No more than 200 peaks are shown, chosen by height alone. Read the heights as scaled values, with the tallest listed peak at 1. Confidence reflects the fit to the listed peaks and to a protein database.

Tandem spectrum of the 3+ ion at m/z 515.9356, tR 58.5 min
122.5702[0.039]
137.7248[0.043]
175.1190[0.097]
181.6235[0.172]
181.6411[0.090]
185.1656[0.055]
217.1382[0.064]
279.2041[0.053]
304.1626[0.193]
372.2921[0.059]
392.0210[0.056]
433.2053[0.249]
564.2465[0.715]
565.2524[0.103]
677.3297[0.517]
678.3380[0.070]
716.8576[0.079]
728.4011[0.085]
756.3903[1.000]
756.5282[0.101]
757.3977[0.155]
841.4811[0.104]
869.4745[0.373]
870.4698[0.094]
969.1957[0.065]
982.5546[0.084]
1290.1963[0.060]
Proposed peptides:
- IVREEEILMEER, 0.99
Modified residues: none; Chemical formula: C65H112N18O23S; Calculated mass: 1544.7868 Da; Cleavages seen: 7 of 11; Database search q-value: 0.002; Observed mass: 1544.785 Da; Specificity: one end was not made by the enzyme; Order not fixed by the main ion series: V2-E6
Assignments:
y1: 175.1190
a2: 185.1656
y2: 304.1626
y3: 433.2053
y4: 564.2465
y4+i: 565.2524
y5: 677.3297
y5+i: 678.3380
y11²⁺: 716.8576
b6: 756.3903
b6+i: 757.3977
a7: 841.4811
b7: 869.4745
b8: 982.5546

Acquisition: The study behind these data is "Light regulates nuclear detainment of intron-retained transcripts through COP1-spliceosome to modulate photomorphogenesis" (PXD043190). Origin (species): Arabidopsis thaliana. Sample details: genotype: DCS1 overexpression (YFP tag); treatment: immunoprecipitation bait DCS1 (YFP tag). Cleavage enzyme: trypsin. Instrument: Orbitrap Fusion (fragmentation by HCD).